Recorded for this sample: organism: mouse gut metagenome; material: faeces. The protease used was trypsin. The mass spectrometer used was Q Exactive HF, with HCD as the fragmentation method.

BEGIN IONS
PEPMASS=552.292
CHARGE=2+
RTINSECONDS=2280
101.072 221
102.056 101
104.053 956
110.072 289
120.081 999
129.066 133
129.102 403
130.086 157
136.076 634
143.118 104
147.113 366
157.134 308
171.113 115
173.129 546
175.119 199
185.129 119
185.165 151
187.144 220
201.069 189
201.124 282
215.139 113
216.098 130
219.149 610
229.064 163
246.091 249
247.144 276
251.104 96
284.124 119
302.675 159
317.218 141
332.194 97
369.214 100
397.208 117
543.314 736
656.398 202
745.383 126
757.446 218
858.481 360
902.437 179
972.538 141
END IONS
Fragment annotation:
y1	147.113
y3	317.218
y5	543.314
y6	656.398
y7	757.446
y9	972.538
b2	246.091
y1-H2O	129.102
y1-NH3	130.086
b2-NH3	229.064
PEG internal	284.124
LPEG internal	397.208
immonium E	102.056
immonium M	104.053
Candidate peptides:
1. MNTTLPEGIK (99%)
Molecular formula: C47H82N12O16S | Theoretical neutral mass: 1102.5692 Da | Intensity explained: 38% | Backbone bonds with an ion: 7 of 9 | Order taken from the database: P6-E7, G8-I9